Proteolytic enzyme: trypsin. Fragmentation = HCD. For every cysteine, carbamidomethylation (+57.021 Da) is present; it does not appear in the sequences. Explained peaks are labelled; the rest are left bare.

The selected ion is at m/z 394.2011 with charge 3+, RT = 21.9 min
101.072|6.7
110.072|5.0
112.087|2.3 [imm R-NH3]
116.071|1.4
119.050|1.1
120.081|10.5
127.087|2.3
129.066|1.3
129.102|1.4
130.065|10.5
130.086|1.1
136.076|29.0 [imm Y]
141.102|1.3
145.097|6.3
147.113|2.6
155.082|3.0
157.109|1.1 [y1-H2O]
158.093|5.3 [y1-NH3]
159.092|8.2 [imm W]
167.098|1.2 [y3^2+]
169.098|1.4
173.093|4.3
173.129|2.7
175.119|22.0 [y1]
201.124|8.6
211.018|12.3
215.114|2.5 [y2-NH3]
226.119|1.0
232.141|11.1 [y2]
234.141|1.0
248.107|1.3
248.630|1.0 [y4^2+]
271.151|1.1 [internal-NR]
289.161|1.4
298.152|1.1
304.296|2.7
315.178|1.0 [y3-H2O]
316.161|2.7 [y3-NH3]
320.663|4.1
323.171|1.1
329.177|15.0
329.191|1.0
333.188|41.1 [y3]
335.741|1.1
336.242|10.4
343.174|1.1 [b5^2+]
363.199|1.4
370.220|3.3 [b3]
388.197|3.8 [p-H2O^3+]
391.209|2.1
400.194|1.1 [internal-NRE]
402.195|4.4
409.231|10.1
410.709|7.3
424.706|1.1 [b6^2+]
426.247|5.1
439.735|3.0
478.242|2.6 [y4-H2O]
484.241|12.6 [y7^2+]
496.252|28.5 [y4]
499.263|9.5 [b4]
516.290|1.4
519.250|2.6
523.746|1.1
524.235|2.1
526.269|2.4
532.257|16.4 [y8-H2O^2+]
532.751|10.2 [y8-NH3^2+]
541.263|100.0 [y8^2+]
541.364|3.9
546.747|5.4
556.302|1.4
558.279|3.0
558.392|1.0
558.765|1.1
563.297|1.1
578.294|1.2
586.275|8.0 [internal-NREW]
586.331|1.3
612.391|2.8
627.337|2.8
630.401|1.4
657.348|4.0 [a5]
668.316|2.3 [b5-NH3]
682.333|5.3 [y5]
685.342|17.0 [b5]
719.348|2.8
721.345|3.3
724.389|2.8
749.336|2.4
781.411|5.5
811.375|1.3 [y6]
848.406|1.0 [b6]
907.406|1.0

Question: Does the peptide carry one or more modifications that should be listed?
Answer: No modification to report.

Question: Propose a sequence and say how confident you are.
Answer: VNREWYTGR (99%)